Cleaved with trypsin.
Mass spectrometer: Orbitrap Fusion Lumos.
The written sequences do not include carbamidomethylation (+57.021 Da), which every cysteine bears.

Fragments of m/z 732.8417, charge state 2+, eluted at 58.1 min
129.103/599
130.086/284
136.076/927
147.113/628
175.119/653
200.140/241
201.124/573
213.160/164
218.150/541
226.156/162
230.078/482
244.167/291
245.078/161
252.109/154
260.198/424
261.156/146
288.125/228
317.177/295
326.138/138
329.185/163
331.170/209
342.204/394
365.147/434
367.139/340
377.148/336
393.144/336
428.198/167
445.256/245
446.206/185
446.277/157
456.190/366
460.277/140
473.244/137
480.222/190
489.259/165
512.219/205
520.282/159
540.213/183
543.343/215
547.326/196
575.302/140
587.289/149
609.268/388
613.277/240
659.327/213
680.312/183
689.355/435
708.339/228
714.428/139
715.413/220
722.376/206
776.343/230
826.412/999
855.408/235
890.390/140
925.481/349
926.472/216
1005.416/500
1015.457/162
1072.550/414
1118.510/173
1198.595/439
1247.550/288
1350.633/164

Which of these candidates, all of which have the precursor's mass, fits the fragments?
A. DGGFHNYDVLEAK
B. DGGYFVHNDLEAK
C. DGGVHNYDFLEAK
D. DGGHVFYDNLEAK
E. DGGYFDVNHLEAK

Choice B (DGGYFVHNDLEAK). Matched b and y ions stand at 8 for A, 16 for B, 8 for C, 11 for D and 11 for E.

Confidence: 99%
Peak labels: 826.412 [y7], 136.076 [imm Y], 147.113 [y1], 129.103 [y1-H2O], 201.124 [y2-NH3], 218.150 [y2], 1005.416 [b9], 230.078 [b3], 689.355 [y6], 365.147 [a4], 1072.550 [y9], 925.481 [y8], 367.139 [int(HND)], 393.144 [b4], 1247.550 [b11], 130.086 [y1-NH3], 200.140 [y2-H2O], 776.343 [b7], 512.219 [a5], 480.222 [int(HNDL)], 540.213 [b5], 1118.510 [b10], 329.185 [y3-H2O], 252.109 [int(HN)], 575.302 [y5], 890.390 [b8], 460.277 [y4]